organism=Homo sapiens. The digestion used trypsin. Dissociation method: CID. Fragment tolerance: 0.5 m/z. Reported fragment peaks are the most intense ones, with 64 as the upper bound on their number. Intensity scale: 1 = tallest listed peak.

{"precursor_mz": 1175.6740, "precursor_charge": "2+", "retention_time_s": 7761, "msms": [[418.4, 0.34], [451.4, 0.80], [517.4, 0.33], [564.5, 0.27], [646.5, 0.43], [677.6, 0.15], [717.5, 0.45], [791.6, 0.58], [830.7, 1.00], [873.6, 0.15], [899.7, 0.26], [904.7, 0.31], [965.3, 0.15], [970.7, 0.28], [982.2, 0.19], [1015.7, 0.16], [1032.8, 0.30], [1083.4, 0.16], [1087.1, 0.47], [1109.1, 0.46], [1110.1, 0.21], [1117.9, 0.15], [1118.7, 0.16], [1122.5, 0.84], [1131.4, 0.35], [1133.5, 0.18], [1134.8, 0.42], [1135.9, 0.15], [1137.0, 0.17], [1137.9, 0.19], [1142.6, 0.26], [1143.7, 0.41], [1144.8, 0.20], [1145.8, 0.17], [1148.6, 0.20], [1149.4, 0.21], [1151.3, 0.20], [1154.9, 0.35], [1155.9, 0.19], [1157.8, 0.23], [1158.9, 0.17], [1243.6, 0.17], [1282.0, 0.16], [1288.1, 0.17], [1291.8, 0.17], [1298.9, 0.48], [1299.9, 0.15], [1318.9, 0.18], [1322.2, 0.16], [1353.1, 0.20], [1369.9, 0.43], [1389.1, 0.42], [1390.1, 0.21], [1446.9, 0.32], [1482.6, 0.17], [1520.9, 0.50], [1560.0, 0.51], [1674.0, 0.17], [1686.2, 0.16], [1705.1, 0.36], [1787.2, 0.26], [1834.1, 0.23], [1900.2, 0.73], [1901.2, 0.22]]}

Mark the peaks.
418.4 b1, 451.4 y1, 517.4 b2, 564.5 y2, 646.5 b3, 677.6 y3, 717.5 b4, 791.6 y4, 830.7 b5, 904.7 y5, 1015.7 y6-NH3, 1032.8 y6, 1298.9 y8, 1299.9 y8 iso1, 1318.9 b9, 1369.9 y9, 1446.9 b10, 1520.9 y10, 1560.0 b11, 1674.0 b12, 1705.1 y12, 1787.2 b13, 1834.1 y13, 1900.2 b14, 1901.2 b14 iso1

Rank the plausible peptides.
[TMTpro]-LVEALC[Trioxidation]AEHQINLIK[TMTpro], 0.90

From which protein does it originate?
Small ribosomal subunit protein eS12 (RPS12, P25398), residues 64 to 78.

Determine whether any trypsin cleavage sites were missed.
No.

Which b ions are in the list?
b1, b2, b3, b4, b5, b9, b10, b11, b12, b13 and b14.

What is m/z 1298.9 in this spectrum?
The peak at m/z 1298.9 belongs to y8, i.e. the last 8 residues (EHQINLIK), charge 1+.